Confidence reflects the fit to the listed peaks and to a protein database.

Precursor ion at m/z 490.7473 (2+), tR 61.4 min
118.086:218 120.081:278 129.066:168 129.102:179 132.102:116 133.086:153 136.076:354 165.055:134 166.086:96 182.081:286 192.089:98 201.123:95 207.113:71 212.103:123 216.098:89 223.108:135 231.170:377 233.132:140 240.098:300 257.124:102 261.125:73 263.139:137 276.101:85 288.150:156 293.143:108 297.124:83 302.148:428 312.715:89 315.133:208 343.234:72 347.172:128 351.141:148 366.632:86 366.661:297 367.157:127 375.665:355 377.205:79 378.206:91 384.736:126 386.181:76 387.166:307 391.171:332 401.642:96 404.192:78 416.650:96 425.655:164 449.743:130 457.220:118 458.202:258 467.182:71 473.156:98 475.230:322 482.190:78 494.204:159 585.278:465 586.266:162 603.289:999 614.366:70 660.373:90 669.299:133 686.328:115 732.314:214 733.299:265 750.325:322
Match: QQFAQM(+15.99)LV 0.99
PTMs: oxidation on M6 | Monoisotopic mass: 979.4797 Da | Precursor error: +0.4 ppm | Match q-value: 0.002 | Protein match: Clathrin heavy chain 1 (CLTC, Q00610) | Position in protein: 530-537
What each peak is:
118.086 218 y1
120.081 278 F immonium
129.066 168 unassigned
129.102 179 unassigned
132.102 116 unassigned
133.086 153 unassigned
136.076 354 unassigned
165.055 134 unassigned
166.086 96 unassigned
182.081 286 unassigned
192.089 98 unassigned
201.123 95 unassigned
207.113 71 unassigned
212.103 123 unassigned
216.098 89 unassigned
223.108 135 unassigned
231.170 377 y2
233.132 140 int M(+15.99)L-CO
240.098 300 b2-NH3
257.124 102 b2
261.125 73 int M(+15.99)L
263.139 137 unassigned
276.101 85 int QM(+15.99)
288.150 156 unassigned
293.143 108 unassigned
297.124 83 unassigned
302.148 428 unassigned
312.715 89 unassigned
315.133 208 unassigned
343.234 72 unassigned
347.172 128 int QFA
351.141 148 unassigned
366.632 86 unassigned
366.661 297 unassigned
367.157 127 unassigned
375.665 355 unassigned
377.205 79 unassigned
378.206 91 y3
384.736 126 unassigned
386.181 76 b3-H2O
387.166 307 b3-NH3
391.171 332 unassigned
401.642 96 unassigned
404.192 78 b3
416.650 96 unassigned
425.655 164 unassigned
449.743 130 unassigned
457.220 118 b4-H2O
458.202 258 b4-NH3
467.182 71 unassigned
473.156 98 unassigned
475.230 322 b4
482.190 78 unassigned
494.204 159 int FAQM(+15.99)
585.278 465 b5-H2O
586.266 162 b5-NH3
603.289 999 b5
614.366 70 unassigned
660.373 90 y6-CH4SO
669.299 133 unassigned
686.328 115 b6-CH4SO
732.314 214 b6-H2O
733.299 265 b6-NH3
750.325 322 b6

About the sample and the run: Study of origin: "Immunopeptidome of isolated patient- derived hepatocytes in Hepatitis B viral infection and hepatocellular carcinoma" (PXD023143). This one is from Homo sapiens. Data were acquired on peptides that had not been treated with a protease. Fragmentation was carried out by HCD, with Orbitrap Fusion Lumos as the instrument.